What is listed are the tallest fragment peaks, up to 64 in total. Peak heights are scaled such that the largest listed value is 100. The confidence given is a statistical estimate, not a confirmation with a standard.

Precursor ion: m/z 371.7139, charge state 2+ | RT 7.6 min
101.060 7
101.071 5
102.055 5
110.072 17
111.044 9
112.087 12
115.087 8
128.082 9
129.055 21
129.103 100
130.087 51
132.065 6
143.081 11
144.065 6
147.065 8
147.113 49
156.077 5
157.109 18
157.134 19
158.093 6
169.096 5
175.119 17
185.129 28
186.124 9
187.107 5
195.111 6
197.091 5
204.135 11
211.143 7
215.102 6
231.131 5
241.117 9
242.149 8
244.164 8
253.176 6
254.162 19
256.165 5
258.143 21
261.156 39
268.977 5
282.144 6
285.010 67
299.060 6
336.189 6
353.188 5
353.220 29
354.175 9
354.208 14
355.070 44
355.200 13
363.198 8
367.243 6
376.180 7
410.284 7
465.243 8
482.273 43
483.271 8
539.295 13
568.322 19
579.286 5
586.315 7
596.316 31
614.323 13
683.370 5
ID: RPIDGGK, probability 0.99
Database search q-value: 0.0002
Neutral mass: 741.413 Da
Order not fixed by the main ion series: none
Ions assigned:
101.060 7 unassigned
101.071 5 unassigned
102.055 5 unassigned
110.072 17 unassigned
111.044 9 unassigned
112.087 12 R-NH3 immonium
115.087 8 unassigned
128.082 9 unassigned
129.055 21 unassigned
129.103 100 y1-H2O
130.087 51 y1-NH3
132.065 6 unassigned
143.081 11 unassigned
144.065 6 unassigned
147.065 8 unassigned
147.113 49 y1
156.077 5 unassigned
157.109 18 unassigned
157.134 19 unassigned
158.093 6 unassigned
169.096 5 unassigned
175.119 17 unassigned
185.129 28 unassigned
186.124 9 y2-H2O
187.107 5 y2-NH3
195.111 6 unassigned
197.091 5 unassigned
204.135 11 y2
211.143 7 unassigned
215.102 6 unassigned
231.131 5 unassigned
241.117 9 unassigned
242.149 8 unassigned
244.164 8 unassigned
253.176 6 unassigned
254.162 19 b2
256.165 5 unassigned
258.143 21 unassigned
261.156 39 y3
268.977 5 unassigned
282.144 6 unassigned
285.010 67 unassigned
299.060 6 unassigned
336.189 6 unassigned
353.188 5 unassigned
353.220 29 unassigned
354.175 9 unassigned
354.208 14 unassigned
355.070 44 unassigned
355.200 13 unassigned
363.198 8 p-NH3^2+
367.243 6 b3
376.180 7 y4
410.284 7 unassigned
465.243 8 b4-NH3
482.273 43 b4
483.271 8 unassigned
539.295 13 b5
568.322 19 a6
579.286 5 b6-NH3
586.315 7 y6
596.316 31 b6
614.323 13 unassigned
683.370 5 unassigned

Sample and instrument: The proteins were cleaved with trypsin. These are HCD spectra acquired on Q Exactive HF.